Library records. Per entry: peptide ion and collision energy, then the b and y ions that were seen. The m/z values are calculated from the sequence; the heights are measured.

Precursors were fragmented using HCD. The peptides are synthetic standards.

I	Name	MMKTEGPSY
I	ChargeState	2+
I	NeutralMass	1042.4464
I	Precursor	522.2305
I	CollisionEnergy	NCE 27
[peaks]
182.081   32 y1
263.088   22 b2
269.113   7 y2
366.166   10 y3
388.177   9 b7++
391.183   3 b3
423.187   15 y4
431.694   13 b8++
456.710   2 y8++
492.231   3 b4
552.230   3 y5
621.273   10 b5
653.278   8 y6
678.295   16 b6
775.348   3 b7
781.373   100 y7
862.380   26 b8
912.413   68 y8

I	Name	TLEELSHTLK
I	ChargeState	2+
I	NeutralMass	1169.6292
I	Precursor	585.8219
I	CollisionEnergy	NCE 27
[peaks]
147.113   11 y1
215.139   53 b2
260.197   5 y2
344.182   12 b3
361.245   6 y3
414.235   1 y7++
456.227   1 b8++
473.224   9 b4
478.756   22 y8++
498.303   5 y4
535.298   18 y9++
585.336   81 y5
673.340   2 b6
698.420   18 y6
810.399   4 b7
827.462   30 y7
911.447   4 b8
956.505   100 y8
1024.531   6 b9
1069.589   2 y9

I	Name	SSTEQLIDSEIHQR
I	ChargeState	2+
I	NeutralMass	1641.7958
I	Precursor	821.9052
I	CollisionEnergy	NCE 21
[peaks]
175.119   17 y1
276.119   4 b3
303.178   36 y2
405.162   10 b4
440.236   53 y3
533.220   26 b5
553.320   21 y4
619.828   24 y10++
646.304   47 b6
682.363   11 y5
684.349   19 y11++
734.873   32 y12++
759.388   34 b7
769.395   62 y6
778.389   7 y13++
874.415   27 b8
884.422   100 y7
961.447   4 b9
997.506   76 y8
1090.490   11 b10
1110.590   40 y9
1238.649   14 y10
1340.633   20 b12
1367.691   3 y11
1468.691   10 b13

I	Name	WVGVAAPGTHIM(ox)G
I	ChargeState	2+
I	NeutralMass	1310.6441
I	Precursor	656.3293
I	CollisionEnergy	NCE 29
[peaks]
223.075   3 y2
286.155   52 b2
336.159   2 y3
343.176   42 b3
364.673   4 y7++
442.245   9 b4
473.218   12 y4
485.245   6 y10++
513.282   20 b5
574.265   4 y5
584.319   5 b6
631.287   3 y6
728.340   100 y7
799.377   39 y8
870.414   66 y9
969.482   9 y10
1026.504   95 y11
1125.572   9 y12